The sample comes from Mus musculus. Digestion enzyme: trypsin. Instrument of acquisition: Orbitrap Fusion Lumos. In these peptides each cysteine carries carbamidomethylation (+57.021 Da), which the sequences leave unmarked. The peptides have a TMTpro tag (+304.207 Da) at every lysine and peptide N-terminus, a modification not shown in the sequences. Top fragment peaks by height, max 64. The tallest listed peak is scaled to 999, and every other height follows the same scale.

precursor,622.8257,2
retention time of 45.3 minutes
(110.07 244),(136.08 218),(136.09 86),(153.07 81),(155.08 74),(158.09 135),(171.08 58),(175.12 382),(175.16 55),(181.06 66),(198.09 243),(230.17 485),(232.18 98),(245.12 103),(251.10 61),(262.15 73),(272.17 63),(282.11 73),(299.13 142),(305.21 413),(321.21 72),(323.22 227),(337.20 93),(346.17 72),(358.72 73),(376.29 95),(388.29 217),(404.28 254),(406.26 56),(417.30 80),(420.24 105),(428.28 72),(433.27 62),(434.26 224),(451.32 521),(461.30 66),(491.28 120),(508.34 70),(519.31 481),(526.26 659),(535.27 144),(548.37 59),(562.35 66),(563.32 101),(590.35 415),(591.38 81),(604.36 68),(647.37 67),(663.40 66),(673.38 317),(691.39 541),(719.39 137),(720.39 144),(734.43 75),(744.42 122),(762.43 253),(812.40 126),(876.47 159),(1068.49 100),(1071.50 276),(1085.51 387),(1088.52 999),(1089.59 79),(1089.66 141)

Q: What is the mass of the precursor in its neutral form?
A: 1243.637 Da, calculated as (m/z − 1.00728) × 2.

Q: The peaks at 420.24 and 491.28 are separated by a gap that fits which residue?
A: The spacing of 71.04 matches alanine (A), whose residue mass is 71.04.

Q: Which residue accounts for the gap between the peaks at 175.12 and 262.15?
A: That is a gap of 87.03, so it matches serine (S) (residue mass 87.03).

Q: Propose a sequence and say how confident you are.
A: {"DADLYTSR": "probable"}

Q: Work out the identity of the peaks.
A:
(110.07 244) unassigned,(136.08 218) Imm-Y,(136.09 86) unassigned,(153.07 81) unassigned,(155.08 74) unassigned,(158.09 135) y1-NH3,(171.08 58) unassigned,(175.12 382) y1,(175.16 55) unassigned,(181.06 66) unassigned,(198.09 243) unassigned,(230.17 485) unassigned,(232.18 98) unassigned,(245.12 103) y2-NH3,(251.10 61) unassigned,(262.15 73) y2,(272.17 63) unassigned,(282.11 73) unassigned,(299.13 142) unassigned,(305.21 413) tag ion,(321.21 72) unassigned,(323.22 227) unassigned,(337.20 93) unassigned,(346.17 72) y3-NH3,(358.72 73) unassigned,(376.29 95) unassigned,(388.29 217) unassigned,(404.28 254) unassigned,(406.26 56) unassigned,(417.30 80) unassigned,(420.24 105) b1,(428.28 72) unassigned,(433.27 62) unassigned,(434.26 224) unassigned,(451.32 521) unassigned,(461.30 66) unassigned,(491.28 120) b2,(508.34 70) unassigned,(519.31 481) unassigned,(526.26 659) y4,(535.27 144) unassigned,(548.37 59) unassigned,(562.35 66) unassigned,(563.32 101) unassigned,(590.35 415) unassigned,(591.38 81) unassigned,(604.36 68) unassigned,(647.37 67) unassigned,(663.40 66) unassigned,(673.38 317) unassigned,(691.39 541) a4,(719.39 137) b4,(720.39 144) unassigned,(734.43 75) unassigned,(744.42 122) unassigned,(762.43 253) unassigned,(812.40 126) unassigned,(876.47 159) unassigned,(1068.49 100) unassigned,(1071.50 276) unassigned,(1085.51 387) unassigned,(1088.52 999) unassigned,(1089.59 79) unassigned,(1089.66 141) unassigned

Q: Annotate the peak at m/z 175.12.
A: The annotation at m/z 175.12 is y1, which stands for the last residue (R), charge 1+.

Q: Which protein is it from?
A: Neurotrophic factor BDNF precursor form (Bdnf, P21237), residues 88 to 95; number of other genes with the same peptide: 1.

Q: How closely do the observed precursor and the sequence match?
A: The m/z calculates to 622.8257, so the error is -0.1 ppm.